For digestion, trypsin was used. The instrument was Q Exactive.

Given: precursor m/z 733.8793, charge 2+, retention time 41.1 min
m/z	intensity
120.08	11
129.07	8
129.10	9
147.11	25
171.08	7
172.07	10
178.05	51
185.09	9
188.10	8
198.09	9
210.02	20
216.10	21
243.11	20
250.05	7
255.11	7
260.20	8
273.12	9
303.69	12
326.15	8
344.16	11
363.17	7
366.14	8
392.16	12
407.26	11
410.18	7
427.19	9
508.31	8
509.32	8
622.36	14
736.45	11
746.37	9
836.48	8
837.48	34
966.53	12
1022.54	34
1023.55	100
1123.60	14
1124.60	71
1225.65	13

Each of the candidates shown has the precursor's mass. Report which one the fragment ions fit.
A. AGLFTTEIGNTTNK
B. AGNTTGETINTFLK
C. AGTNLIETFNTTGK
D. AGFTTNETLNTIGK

(B)
Count the b and y ions that match: 2 for A, 11 for B, 4 for C and 2 for D.

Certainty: 99%
Ion assignments:
120.08 Imm-F
129.07 b2
129.10 y1-H2O
147.11 y1
243.11 b3
255.11 GNT-H2O internal
260.20 y2
273.12 GNT internal
326.15 b4-H2O
344.16 b4
363.17 NTF internal
407.26 y3
427.19 b5-H2O
508.31 y4
622.36 y5
836.48 y7
1022.54 y9
1123.60 y10